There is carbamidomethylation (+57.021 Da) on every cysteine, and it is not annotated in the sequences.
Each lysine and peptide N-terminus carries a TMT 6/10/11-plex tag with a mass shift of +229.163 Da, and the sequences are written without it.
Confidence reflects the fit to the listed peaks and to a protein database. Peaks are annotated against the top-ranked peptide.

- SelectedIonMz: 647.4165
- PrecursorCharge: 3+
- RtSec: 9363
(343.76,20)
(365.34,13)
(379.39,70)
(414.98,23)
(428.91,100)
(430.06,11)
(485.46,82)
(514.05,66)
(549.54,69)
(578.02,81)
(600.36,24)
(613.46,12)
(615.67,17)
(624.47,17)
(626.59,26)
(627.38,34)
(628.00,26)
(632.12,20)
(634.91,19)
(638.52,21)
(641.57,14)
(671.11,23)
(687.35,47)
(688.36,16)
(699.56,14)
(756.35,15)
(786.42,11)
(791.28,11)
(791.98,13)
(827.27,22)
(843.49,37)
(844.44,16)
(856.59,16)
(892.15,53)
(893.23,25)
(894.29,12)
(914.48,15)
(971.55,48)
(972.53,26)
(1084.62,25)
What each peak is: b4(2+) (428.91), b5(2+) (485.46), b8(2+) (578.02), b3(2+) (379.39), b7(2+) (549.54), b6(2+) (514.05), y11 (971.55), y7 (687.35), y9 (843.49), b9(2+) (627.38), y11 13C (972.53), y12 (1084.62), y6 (600.36), b10(2+) (671.11), b14(2+) (827.27), b2(2+) (343.76), b4 (856.59), y7 13C (688.36), y9 13C (844.44), y10 (914.48), b12(2+) (756.35), b11(2+) (699.56), parent-H2O(3+) (641.57), b13(2+) (791.98), y8 (786.42)
First choice: KVAVIGAGVSGLAAIR
Probability correct: 0.99
Runners-up: nothing close
Mods: only the fixed ones | Matched intensity: 75% | Bonds covered: 13 of 15 | Protein's organism: Rattus norvegicus | Observed mass: 1939.228 Da

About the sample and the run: The sample was obtained from Rattus norvegicus. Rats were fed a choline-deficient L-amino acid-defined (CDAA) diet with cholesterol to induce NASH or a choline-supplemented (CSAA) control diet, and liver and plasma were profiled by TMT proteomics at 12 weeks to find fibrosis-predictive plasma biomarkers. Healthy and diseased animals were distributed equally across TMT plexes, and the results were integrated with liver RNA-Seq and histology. The protein sample was treated with trypsin for digestion. Mass spectrometer: Orbitrap Fusion Lumos. Fragmentation method: CID. Fragment tolerance: 0.5 m/z.